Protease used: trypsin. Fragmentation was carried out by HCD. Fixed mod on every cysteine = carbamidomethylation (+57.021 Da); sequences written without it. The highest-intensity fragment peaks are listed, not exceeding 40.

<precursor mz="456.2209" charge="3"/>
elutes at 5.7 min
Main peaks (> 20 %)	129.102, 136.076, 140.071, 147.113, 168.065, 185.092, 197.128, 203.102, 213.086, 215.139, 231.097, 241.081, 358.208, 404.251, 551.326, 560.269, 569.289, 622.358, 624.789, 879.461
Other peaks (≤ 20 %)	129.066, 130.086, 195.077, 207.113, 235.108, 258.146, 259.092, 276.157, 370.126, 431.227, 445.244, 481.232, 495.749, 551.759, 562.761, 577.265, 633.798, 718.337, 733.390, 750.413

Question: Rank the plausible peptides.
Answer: {"EIYDKDSASPNK": "near certain, 99%"}

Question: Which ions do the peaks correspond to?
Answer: 129.102 is y(1)-H2O+ | 136.076 is immonium Y | 147.113 is y(1)+ | 358.208 is y(3)+ | 215.139 is a(2)+ | 130.086 is y(1)-NH3+ | 445.244 is y(4)+ | 562.761 is y(10)++ | 718.337 is y(7)+ | 481.232 is y(9)++

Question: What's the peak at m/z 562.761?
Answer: The peak at m/z 562.761 is assigned to y(10)++, which represents the last 10 residues (YDKDSASPNK), charge 2+.

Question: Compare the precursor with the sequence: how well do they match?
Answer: The computed m/z is 456.2210; the error is therefore -0.3 ppm.

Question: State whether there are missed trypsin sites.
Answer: After K5; 1 in total.

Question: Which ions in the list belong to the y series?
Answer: y1, y3, y4, y7, y9 and y10.